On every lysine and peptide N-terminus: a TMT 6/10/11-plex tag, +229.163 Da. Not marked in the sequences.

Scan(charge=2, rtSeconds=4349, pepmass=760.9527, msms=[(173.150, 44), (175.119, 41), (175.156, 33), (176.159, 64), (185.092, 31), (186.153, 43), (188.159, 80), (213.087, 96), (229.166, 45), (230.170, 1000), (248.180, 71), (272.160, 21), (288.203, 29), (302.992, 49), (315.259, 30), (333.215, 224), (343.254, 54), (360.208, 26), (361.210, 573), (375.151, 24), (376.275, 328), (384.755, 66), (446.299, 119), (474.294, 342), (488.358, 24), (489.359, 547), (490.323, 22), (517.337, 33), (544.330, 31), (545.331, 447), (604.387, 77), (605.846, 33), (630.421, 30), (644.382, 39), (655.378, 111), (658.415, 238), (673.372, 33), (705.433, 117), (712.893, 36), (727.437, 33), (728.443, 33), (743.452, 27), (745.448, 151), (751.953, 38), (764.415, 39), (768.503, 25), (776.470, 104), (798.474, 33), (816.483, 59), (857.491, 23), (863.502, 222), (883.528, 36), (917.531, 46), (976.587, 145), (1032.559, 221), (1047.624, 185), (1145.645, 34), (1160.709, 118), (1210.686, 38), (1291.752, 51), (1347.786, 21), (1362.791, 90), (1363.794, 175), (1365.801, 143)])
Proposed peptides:
1. MIALSATDLK (very strong)
Mods: only the fixed ones | Theoretical neutral mass: 1519.9049 Da | Intensity explained: 75% | Backbone bonds with an ion: 9 of 9
Interpreted peaks: {"whole tag": 230.170, "int. ALS": 272.160, "a1+": 333.215, "b1+": 361.210, "int. SATD": 375.151, "y1+": 376.275, "a2+": 446.299, "b2+": 474.294, "y2+": 489.359, "a3+": 517.337, "b3+": 545.331, "y3+": 604.387, "a4+": 630.421, "b4+": 658.415, "y4+": 705.433, "b5-H2O+": 727.437, "b5+": 745.448, "prec-H2O++": 751.953, "y5+": 776.470, "b6-H2O+": 798.474, "b6+": 816.483, "y6+": 863.502, "b7+": 917.531, "y7+": 976.587, "b8+": 1032.559, "y8+": 1047.624, "b9+": 1145.645, "y9+": 1160.709}

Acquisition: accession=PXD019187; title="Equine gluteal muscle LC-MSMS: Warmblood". The material is from Equus caballus. Protease for the digest: trypsin. The mass spectrometer used for acquisition was Q Exactive HF.